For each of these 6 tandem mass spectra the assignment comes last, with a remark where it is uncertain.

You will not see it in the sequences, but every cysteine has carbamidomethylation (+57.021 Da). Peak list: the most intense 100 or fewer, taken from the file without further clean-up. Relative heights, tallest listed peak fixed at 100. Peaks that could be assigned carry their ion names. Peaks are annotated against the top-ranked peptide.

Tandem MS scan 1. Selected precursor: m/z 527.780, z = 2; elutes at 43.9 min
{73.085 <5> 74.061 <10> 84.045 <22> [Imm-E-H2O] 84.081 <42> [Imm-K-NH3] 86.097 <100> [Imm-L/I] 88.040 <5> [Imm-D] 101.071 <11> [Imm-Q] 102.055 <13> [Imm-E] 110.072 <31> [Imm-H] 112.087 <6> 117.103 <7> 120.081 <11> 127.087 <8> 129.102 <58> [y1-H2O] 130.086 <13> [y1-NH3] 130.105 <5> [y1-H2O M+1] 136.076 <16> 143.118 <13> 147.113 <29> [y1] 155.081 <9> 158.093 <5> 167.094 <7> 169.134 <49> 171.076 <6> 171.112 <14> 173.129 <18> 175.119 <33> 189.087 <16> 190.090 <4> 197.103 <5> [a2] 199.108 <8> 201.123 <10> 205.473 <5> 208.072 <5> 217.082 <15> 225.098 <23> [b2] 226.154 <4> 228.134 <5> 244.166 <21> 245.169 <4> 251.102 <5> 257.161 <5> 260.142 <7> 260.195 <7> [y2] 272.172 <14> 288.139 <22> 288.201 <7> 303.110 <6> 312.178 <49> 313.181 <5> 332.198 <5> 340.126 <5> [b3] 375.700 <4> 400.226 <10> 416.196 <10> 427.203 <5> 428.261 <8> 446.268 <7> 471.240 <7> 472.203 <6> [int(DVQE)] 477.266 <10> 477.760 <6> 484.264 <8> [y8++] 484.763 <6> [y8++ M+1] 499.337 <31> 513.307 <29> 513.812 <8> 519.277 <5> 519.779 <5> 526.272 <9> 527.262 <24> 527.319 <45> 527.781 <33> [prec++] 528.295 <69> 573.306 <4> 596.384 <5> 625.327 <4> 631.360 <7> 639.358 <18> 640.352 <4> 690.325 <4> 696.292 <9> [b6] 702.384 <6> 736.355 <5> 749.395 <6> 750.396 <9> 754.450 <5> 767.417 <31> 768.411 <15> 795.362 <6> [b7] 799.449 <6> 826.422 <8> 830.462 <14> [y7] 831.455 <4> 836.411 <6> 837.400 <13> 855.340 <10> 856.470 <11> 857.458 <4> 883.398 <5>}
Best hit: SHDVQEVLK - 75%; else none of these - 25%

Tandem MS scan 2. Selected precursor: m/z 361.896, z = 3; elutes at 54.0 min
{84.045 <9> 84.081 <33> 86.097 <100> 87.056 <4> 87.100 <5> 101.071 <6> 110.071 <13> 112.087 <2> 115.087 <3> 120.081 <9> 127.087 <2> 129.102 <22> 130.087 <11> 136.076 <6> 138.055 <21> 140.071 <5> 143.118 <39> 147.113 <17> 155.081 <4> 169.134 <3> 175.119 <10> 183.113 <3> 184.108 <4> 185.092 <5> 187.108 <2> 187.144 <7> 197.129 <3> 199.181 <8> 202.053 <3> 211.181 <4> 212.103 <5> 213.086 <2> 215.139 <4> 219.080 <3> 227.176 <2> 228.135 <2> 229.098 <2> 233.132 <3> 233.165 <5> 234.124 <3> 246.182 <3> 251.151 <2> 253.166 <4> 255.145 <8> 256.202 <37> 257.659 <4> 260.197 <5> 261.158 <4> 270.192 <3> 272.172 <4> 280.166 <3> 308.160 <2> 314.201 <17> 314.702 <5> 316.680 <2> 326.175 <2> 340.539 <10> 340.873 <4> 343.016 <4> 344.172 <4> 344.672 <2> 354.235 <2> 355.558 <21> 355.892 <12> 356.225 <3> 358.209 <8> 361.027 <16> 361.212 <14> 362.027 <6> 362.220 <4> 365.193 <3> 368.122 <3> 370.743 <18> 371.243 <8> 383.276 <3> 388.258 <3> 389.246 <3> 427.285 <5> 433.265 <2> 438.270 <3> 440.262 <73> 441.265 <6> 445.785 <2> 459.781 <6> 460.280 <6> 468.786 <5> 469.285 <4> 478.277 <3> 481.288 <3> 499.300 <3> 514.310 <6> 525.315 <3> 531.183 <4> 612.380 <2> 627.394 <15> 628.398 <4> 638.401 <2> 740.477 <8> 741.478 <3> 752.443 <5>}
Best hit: no reliable match

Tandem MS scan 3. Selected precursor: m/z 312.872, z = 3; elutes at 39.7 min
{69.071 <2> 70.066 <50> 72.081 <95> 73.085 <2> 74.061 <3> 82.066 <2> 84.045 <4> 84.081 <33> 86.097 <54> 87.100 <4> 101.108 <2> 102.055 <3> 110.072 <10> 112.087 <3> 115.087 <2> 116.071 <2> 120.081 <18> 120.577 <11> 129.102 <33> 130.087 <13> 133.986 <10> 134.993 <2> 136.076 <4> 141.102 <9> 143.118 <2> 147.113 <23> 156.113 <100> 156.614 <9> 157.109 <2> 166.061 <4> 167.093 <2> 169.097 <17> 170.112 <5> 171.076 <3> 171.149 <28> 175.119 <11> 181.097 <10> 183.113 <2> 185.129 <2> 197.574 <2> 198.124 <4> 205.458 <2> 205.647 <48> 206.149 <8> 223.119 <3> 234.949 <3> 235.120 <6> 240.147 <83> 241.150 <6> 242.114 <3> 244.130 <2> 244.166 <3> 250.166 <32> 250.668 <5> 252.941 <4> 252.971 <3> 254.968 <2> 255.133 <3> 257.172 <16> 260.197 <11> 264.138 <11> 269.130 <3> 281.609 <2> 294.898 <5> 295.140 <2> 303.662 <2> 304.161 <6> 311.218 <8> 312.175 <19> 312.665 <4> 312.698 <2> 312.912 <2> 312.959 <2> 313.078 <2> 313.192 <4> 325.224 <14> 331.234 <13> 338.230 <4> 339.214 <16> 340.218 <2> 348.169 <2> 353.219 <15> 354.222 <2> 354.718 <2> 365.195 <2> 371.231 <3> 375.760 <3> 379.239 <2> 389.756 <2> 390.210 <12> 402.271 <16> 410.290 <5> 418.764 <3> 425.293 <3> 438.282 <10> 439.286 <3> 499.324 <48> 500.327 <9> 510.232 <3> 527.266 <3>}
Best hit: unassigned

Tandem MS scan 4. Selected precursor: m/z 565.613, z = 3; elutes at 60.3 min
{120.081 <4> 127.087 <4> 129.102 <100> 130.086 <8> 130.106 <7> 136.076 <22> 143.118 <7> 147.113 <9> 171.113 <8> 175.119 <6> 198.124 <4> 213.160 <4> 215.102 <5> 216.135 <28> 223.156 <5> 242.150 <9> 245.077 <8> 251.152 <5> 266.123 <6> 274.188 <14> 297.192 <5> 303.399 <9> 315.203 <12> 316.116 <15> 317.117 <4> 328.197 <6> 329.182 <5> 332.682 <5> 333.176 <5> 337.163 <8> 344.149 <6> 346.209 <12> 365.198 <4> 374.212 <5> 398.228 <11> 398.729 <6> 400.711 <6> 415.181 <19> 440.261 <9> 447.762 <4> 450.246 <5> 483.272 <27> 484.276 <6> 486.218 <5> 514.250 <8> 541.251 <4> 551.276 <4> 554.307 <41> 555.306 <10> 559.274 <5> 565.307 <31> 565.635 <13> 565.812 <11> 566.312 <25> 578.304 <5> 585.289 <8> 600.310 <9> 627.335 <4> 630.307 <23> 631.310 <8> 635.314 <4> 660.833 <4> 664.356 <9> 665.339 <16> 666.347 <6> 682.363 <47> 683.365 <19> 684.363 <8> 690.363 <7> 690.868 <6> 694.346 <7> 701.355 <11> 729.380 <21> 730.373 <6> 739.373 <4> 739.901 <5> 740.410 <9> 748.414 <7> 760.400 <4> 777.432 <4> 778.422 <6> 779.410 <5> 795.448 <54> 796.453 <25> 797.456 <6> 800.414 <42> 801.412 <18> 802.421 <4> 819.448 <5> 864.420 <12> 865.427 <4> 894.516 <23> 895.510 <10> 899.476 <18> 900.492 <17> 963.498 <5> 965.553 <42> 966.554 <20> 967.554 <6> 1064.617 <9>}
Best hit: unknown

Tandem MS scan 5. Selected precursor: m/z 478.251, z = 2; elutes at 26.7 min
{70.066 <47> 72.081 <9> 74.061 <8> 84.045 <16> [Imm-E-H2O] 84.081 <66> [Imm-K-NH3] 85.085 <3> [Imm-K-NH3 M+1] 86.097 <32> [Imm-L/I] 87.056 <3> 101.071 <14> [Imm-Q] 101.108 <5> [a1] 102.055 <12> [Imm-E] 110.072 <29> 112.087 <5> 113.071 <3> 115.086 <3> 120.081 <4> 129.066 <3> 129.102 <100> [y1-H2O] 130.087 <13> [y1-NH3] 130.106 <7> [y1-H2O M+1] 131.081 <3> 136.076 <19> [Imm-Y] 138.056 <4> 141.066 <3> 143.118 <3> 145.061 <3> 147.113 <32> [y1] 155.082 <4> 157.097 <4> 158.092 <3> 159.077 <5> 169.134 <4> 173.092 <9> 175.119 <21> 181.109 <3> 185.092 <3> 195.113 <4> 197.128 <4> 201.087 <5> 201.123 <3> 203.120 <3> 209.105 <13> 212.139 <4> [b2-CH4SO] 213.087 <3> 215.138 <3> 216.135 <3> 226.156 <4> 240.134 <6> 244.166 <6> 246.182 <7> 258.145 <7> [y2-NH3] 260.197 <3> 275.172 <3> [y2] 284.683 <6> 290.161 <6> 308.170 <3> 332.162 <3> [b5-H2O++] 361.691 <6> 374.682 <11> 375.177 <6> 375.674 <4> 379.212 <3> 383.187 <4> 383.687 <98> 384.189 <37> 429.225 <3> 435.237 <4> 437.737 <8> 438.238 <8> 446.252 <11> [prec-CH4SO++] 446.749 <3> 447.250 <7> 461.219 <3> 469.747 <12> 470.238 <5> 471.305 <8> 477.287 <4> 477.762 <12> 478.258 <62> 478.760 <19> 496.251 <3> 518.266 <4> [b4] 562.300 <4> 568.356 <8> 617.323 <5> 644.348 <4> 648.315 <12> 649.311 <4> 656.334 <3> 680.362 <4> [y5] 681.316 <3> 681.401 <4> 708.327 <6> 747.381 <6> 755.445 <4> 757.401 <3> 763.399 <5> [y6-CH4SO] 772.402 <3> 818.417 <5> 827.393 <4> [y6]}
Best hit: KM(ox)EIYQK - 75%; else none of these - 25%

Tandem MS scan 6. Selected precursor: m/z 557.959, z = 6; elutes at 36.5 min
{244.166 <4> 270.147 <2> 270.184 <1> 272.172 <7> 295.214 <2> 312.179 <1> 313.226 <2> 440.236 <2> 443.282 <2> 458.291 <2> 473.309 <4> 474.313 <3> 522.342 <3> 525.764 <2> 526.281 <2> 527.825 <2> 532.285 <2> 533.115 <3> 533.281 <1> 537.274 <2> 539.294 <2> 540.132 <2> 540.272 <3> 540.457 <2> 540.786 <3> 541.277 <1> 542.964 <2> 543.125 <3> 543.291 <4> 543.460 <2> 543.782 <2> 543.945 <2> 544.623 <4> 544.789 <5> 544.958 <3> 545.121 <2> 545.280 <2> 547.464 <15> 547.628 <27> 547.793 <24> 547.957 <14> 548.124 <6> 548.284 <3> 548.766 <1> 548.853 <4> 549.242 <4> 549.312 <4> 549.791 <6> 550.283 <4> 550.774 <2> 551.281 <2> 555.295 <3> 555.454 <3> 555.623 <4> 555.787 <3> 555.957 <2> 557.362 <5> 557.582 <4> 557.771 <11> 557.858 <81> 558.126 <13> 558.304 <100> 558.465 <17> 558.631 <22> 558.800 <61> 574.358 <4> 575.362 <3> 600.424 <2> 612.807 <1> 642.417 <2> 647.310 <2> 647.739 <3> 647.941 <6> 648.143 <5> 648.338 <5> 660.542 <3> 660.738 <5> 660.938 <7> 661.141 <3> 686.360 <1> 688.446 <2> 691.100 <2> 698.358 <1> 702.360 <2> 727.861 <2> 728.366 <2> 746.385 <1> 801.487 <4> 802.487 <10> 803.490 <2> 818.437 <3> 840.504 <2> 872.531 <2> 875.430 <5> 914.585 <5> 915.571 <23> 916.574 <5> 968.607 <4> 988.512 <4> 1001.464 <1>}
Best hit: unknown

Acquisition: Sample origin: Homo sapiens. Protease for the digest: trypsin. Recorded with HCD fragmentation (instrument: Q Exactive HF).